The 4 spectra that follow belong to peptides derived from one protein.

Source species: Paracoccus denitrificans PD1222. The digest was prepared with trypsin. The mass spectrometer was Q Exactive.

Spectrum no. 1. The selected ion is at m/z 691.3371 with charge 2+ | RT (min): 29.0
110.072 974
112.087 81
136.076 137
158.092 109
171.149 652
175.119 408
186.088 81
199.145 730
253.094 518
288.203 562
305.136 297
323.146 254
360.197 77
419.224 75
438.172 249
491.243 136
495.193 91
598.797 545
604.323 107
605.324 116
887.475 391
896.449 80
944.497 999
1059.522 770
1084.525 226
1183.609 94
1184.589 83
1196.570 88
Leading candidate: NAHDGPSVLMGQR, very strong, 99%
Matched peaks: y9 at 944.497, imm(H) at 110.072, y10 at 1059.522, y11^2 at 598.797, int. HD at 253.094, y1 at 175.119, y8 at 887.475, b3-H2O at 305.136, b3 at 323.146, b4 at 438.172, y4 at 491.243, a2 at 158.092, y5 at 604.323, b5 at 495.193, imm(R-NH3) at 112.087, b2 at 186.088, y3 at 360.197

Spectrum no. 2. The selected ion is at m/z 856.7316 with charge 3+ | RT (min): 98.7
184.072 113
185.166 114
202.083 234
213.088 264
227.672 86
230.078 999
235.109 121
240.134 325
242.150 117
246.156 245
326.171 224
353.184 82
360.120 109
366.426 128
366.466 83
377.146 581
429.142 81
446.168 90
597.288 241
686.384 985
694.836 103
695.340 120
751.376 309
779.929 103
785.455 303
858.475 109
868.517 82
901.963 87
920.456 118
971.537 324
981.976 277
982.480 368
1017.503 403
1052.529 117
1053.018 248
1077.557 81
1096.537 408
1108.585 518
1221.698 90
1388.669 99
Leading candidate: NDFSAAC[Carbamidomethyl]DELSHLHWVPLTEAR, strong, 90%
Matched peaks: b2 at 230.078, y6 at 686.384, b3 at 377.146, y9 at 1108.585, y19^2 at 1096.537, y17^2 at 1017.503, y16^2 13C at 982.480, y8 at 971.537, y7 at 785.455, y16^2 at 981.976, y18^2 at 1053.018, y2 at 246.156, a2 at 202.083, int. FS at 235.109, b3-NH3 at 360.120, y13^2 at 779.929, b4-H2O at 446.168, y15^2 at 901.963

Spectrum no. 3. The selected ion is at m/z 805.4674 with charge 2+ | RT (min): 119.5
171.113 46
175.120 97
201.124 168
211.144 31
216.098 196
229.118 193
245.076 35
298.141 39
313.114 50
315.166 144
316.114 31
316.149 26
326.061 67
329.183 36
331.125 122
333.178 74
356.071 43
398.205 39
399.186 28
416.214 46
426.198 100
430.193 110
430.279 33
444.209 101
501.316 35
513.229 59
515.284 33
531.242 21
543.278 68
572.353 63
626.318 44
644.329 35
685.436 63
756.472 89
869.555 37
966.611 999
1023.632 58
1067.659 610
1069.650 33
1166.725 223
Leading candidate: IDSQVTPLALAAAALR, very strong, 99%
Matched peaks: y10 at 966.611, y11 at 1067.659, y12 at 1166.725, int. SQ at 216.098, b2 at 229.118, a2 at 201.124, int. SQV at 315.166, int. DSQ at 331.125, int. DSQV at 430.193, b4 at 444.209, b4-H2O at 426.198, y1 at 175.120, y8 at 756.472, b5 at 543.278, y6 at 572.353, y7 at 685.436, int. DSQ-H2O at 313.114, a4 at 416.214, b6-H2O at 626.318, b3-H2O at 298.141, y9 at 869.555, int. QVT at 329.183, b6 at 644.329, y5 at 501.316, a5 at 515.284, y4 at 430.279, int. PL at 211.144, b3 at 316.149

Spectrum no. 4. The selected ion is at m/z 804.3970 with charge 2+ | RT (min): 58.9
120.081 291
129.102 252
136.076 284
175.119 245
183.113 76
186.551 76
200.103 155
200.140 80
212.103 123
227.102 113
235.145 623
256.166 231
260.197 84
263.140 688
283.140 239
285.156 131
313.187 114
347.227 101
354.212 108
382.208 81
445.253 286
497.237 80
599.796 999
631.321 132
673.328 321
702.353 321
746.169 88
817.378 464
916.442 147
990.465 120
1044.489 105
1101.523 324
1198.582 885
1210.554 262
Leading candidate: YVFPGGAVDAADAQAR, very strong, 99%
Matched peaks: y13^2 at 599.796, y13 at 1198.582, b2 at 263.140, a2 at 235.145, y8 at 817.378, y12 at 1101.523, y14^2 at 673.328, y7 at 702.353, imm(F) at 120.081, y4 at 445.253, imm(Y) at 136.076, y1 at 175.119, int. PGGA at 283.140, int. AQ at 200.103, y9 at 916.442, y6 at 631.321, int. GGAV at 285.156, int. PGG at 212.103, a3 at 382.208, int. PGGAVD at 497.237

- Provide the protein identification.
  NUDIX hydrolase (Pden_3980, A1B952).

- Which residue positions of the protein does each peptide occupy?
  NAHDGPSVLMGQR (29-41), YVFPGGAVDAADAQAR (52-67), IDSQVTPLALAAAALR (86-101), NDFSAACDELSHLHWVPLTEAR (169-190).

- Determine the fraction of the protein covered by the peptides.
  Coverage by residue: 67 of 239 (28%).